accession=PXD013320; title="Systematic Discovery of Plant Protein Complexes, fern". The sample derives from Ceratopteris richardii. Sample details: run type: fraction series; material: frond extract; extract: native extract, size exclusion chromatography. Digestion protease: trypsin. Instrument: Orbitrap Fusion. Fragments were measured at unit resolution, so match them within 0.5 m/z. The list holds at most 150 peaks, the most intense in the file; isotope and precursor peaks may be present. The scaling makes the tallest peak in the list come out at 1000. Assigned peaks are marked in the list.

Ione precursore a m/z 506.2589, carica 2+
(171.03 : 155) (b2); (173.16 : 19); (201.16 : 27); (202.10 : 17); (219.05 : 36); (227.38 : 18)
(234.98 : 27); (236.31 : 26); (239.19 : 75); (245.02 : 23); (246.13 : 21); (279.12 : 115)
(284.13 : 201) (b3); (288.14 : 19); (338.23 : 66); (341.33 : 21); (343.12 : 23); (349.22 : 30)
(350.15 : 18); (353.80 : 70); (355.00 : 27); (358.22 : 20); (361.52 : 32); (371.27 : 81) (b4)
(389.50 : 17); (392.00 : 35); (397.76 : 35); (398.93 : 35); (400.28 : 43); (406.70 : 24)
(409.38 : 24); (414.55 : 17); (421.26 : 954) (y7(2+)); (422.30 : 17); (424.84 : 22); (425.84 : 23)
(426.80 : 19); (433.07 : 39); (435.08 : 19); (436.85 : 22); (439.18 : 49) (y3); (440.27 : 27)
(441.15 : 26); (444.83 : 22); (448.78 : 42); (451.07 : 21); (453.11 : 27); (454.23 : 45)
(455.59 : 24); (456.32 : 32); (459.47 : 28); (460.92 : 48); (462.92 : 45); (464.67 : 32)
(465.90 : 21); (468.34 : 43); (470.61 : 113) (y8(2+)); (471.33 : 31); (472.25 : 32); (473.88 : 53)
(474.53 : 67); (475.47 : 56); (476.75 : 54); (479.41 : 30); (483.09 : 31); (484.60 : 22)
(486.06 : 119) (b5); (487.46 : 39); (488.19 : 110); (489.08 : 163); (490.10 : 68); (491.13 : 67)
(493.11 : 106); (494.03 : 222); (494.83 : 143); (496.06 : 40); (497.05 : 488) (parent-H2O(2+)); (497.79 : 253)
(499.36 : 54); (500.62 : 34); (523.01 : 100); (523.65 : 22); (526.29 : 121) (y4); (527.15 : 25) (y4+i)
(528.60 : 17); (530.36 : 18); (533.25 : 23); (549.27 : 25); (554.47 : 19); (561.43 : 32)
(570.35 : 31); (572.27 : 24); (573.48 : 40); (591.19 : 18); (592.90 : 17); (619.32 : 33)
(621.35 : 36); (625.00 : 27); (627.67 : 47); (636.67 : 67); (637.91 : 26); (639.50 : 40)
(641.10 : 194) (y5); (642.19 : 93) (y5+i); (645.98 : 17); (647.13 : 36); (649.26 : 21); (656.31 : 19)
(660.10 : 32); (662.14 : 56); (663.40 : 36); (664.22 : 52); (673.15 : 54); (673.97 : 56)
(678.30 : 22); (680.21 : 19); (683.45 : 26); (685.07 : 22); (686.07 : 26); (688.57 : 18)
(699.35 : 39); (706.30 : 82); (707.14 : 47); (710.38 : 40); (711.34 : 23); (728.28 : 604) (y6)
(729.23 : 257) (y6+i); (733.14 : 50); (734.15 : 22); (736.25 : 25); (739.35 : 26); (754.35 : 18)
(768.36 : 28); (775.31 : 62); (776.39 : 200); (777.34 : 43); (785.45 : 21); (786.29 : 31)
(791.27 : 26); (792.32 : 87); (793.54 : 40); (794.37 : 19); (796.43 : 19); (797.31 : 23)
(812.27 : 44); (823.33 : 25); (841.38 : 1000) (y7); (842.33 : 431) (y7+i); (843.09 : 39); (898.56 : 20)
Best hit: AVISDSTYR
P(correct): 99%
Alternatives: none
Chemical formula: C43H70N12O16; Bond coverage: 6 of 8; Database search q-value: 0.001; Source protein: Carboxypeptidase (KP509_19G022500, A0A8T2SKH3); Position in protein: 230-238; Organism: Ceratopteris richardii; Precursor neutral mass: 1010.503 Da; Specificity: one end was not made by the enzyme; Residues whose order the peaks leave open: T7-R9